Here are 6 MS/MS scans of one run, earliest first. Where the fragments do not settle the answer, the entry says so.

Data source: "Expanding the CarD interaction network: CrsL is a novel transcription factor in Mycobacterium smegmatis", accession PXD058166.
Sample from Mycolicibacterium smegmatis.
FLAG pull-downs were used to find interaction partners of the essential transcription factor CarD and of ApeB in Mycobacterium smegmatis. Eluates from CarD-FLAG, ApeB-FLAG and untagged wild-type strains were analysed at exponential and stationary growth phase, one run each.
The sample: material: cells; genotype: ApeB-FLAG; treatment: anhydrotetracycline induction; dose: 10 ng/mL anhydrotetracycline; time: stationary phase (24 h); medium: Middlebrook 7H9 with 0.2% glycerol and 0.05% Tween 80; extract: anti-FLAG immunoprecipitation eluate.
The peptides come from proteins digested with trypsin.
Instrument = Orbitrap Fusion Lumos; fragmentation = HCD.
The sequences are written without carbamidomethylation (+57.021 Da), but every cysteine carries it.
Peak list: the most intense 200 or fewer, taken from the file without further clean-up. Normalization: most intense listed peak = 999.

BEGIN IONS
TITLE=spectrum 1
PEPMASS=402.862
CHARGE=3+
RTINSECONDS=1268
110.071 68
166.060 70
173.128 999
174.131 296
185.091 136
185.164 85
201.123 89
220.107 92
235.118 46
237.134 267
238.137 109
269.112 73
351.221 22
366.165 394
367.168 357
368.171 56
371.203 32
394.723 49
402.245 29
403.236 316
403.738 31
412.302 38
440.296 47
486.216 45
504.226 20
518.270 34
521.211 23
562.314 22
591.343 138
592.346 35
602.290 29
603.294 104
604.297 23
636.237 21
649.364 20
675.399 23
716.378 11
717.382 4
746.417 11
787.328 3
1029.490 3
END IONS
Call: RIGLMDCGER
Conf.: likely
Neutral mass: 1205.564 Da
Annotated peaks: b4 (440.296) | a4 (412.302) | y4 (521.211) | y5 (636.237)

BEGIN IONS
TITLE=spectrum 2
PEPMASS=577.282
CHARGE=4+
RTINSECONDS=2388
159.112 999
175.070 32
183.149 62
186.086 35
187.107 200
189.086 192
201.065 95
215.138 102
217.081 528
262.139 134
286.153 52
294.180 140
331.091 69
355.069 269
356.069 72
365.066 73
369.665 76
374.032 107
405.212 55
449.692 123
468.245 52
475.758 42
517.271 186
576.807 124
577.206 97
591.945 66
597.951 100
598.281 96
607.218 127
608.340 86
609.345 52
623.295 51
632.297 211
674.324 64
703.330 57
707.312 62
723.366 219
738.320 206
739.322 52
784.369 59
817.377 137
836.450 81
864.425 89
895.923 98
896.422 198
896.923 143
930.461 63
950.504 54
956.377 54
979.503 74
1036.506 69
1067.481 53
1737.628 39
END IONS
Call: no reliable match
Neutral mass: 2305.099 Da

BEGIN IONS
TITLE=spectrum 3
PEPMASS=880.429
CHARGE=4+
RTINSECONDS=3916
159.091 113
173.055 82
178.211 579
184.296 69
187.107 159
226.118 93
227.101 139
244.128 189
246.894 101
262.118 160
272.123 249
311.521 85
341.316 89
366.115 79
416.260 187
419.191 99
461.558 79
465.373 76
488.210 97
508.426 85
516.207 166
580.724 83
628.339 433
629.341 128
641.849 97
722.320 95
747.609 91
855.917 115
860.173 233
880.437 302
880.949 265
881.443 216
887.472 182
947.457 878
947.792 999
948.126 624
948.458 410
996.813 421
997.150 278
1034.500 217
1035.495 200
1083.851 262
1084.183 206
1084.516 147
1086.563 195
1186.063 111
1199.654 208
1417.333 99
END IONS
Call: NGVFNFPQSGTHNWAYWGQQLQAMKPDLQR
Conf.: very likely
Neutral mass: 3517.687 Da
Annotated peaks: y24(3+)+i (947.792) | y24(3+) (947.457) | y24(3+)+2i (948.126) | y5 (628.339) | y24(3+)+3i (948.458) | y26(3+) (1034.500) | y10 (1199.654) | y9 (1086.563) | y3 (416.260) | y7 (887.472) | int(FN) (262.118) | y5+i (629.341) | imm(W) (159.091) | int(PQ) (226.118)

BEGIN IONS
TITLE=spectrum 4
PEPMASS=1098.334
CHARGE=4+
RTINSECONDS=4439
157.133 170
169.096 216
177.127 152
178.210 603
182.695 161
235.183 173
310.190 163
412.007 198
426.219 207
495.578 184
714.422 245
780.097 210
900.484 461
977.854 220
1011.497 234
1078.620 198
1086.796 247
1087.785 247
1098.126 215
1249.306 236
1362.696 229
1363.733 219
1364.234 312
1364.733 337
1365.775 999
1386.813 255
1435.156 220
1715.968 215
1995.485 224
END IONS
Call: unassigned
Neutral mass: 4389.307 Da

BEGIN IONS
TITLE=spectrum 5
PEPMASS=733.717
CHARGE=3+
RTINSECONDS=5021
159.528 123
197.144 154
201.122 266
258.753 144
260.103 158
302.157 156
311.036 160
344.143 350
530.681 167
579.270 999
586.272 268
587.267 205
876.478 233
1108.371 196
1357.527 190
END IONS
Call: DIDLEIEPGEVIALLGSSGSGK
Conf.: toss-up
Neutral mass: 2198.129 Da
Annotated peaks: y7 (579.270) | b3 (344.143) | b5 (586.272) | a2 (201.122) | y10 (876.478)

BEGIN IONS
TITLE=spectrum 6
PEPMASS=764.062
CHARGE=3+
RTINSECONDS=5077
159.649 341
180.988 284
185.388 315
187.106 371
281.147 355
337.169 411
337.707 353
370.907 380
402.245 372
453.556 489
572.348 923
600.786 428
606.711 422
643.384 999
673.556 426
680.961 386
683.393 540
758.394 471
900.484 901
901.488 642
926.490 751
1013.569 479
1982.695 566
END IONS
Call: no peptide assigned
Neutral mass: 2289.164 Da